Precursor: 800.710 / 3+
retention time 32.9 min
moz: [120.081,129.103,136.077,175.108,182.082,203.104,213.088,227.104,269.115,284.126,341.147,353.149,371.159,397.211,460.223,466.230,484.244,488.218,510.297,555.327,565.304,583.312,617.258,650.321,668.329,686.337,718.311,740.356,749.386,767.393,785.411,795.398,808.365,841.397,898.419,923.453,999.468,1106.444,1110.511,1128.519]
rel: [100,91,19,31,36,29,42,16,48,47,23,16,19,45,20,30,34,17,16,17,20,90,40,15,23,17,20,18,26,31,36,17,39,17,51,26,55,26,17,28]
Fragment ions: 120.08 = imm F, 136.08 = imm Y, 175.11 = a2, 182.08 = y1, 203.10 = b2, 213.09 = internal PD, 227.10 = internal PE, 269.12 = y2, 284.13 = internal PEG, 341.15 = internal PDAG, 371.16 = internal PEGS, 397.21 = y3, 484.24 = internal PEGSI, 488.22 = internal PDAGF, 510.30 = y4, 583.31 = internal PEGSIV, 617.26 = internal PDAGFE, 668.33 = b7-H2O, 686.34 = b7, 740.36 = y6, 767.39 = b8-H2O, 785.41 = b8, 808.37 = y15++, 841.40 = y7, 898.42 = y8, 999.47 = y9, 1110.51 = y10-H2O, 1128.52 = y10
Peptide call: TTPEGSIVPDAGFETGTDDLKSY
P(correct): 0.99
Other possibilities: none
Modified residues: none
Elemental formula: C104H158N24O41
Monoisotopic mass: 2399.1016 Da
Bonds covered: 12 of 22
Precursor neutral mass: 2399.108 Da
Specificity: one end was not made by the enzyme
Residues the ladder does not order: P3-I7, P9-F13

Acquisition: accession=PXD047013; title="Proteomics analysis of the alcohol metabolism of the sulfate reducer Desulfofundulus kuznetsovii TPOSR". Organism: Desulfofundulus sp. TPOSR. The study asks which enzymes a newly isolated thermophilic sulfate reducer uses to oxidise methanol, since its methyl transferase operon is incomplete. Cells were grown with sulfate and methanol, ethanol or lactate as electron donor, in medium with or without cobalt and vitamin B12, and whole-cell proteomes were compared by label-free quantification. Sample conditions: strain: TPOSR (DSM 110707); genome: GCF_011393055.1; material: cells; treatment: methanol (20 mM) as electron donor; time: mid-exponential phase. Protein cleavage by trypsin. MS/MS on Orbitrap Exploris 480, fragmentation by HCD.